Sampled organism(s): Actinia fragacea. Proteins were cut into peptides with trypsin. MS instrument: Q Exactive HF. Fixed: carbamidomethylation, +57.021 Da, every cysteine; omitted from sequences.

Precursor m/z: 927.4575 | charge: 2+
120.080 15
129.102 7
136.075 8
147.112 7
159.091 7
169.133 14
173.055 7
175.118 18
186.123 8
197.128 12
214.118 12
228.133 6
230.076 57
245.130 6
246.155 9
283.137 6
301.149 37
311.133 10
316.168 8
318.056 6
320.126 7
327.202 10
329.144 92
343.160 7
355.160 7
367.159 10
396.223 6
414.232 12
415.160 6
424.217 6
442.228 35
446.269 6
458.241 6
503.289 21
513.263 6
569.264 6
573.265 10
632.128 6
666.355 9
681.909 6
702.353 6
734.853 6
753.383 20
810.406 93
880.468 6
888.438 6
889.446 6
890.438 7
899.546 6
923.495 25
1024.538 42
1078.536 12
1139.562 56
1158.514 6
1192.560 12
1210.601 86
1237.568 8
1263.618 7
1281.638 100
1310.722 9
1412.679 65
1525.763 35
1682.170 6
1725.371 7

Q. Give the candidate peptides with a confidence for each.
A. DGGVLMAADTLGSYGSLAR
Certainty: confident

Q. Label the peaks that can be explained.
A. Y immonium = 136.08; b2 = 173.06; y1 = 175.12; int(GGV) = 214.12; b3 = 230.08; int(LM) = 245.13; y2 = 246.16; a4 = 301.15; b4-H2O = 311.13; int(LMA) = 316.17; int(GGVL) = 327.20; b4 = 329.14; a5 = 414.23; b5-H2O = 424.22; b5 = 442.23; y4 = 446.27; y5 = 503.29; b6 = 573.27; y6 = 666.36; y7 = 753.38; y8 = 810.41; y9 = 923.50; y10 = 1024.54; y11 = 1139.56; y12 = 1210.60; y13-H2O = 1263.62; y13 = 1281.64; y14 = 1412.68; y15 = 1525.76

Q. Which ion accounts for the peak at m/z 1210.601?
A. The peak at m/z 1210.601 is assigned to y12, which represents the last 12 residues (ADTLGSYGSLAR), charge 1+.

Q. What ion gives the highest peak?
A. mz=1281.638; ion=y13; description=the last 13 residues (AADTLGSYGSLAR), charge 1+

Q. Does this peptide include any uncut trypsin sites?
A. The peptide contains none.